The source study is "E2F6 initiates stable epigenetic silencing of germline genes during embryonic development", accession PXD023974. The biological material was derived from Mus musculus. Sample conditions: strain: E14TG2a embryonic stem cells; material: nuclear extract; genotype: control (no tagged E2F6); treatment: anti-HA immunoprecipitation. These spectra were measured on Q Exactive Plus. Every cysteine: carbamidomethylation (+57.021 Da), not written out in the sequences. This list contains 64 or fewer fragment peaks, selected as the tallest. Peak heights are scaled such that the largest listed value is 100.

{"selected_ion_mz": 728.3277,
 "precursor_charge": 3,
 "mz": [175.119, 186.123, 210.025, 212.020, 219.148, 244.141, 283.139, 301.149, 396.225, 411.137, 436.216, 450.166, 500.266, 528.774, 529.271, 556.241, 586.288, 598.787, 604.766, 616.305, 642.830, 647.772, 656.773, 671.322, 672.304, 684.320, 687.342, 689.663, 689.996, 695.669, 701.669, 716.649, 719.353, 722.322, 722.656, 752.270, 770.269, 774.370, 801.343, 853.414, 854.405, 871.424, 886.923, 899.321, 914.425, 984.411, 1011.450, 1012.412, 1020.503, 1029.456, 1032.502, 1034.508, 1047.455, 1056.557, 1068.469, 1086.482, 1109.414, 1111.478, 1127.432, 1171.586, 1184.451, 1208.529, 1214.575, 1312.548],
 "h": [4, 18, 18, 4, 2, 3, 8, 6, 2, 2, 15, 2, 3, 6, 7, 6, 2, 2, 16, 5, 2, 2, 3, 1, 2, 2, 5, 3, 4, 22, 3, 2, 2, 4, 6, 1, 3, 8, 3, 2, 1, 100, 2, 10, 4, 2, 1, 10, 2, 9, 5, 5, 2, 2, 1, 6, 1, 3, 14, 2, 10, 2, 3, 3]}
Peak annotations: 175.12: y1 +R, 529.27: y4 +PQE, 616.31: y5 +S, 687.34: y6 +A, 774.37: y7 +S, 871.42: y8 +P, 436.22: y8 2+, 500.27: y9 2+ +K, 528.77: y10 2+ +G, 586.29: y11 2+ +D, 642.83: y12 2+ +L, 886.92: y17 2+, 244.14: b2 +SR, 411.14: b3 +S[+79.9663], 899.32: b8, 450.17: b8 2+, 1012.41: b9 +L, 1127.43: b10 +D, 1184.45: b11 +G, 1312.55: b12 +K, 656.77: b12 2+, 853.41: y8-H2O, 854.41: y8-NH3, 672.30: b7-H3PO4, 752.27: b7-H2O, 801.34: b8-H3PO4, 914.43: b9-H3PO4, 1029.46: b10-H3PO4, 1109.41: b10-H2O, 1086.48: b11-H3PO4, 1214.58: b12-H3PO4, 647.77: b12-H2O 2+, 984.41: a9, 695.67: prec-H3PO4 3+, 722.32: prec-H2O 3+, 722.66: prec-NH3 3+, 186.12: internal GK, 301.15: internal DGK
ID: SRS[+79.9663]GSSQELDGKPSASPQER - 70%; or SRSGS[+79.9663]SQELDGKPSASPQER - 10%; or S[+79.9663]RSGSSQELDGKPSASPQER - 10%; or SRSGSS[+79.9663]QELDGKPSASPQER - 5%
Protein's organism: Mus musculus
Neutral mass: 2181.961 Da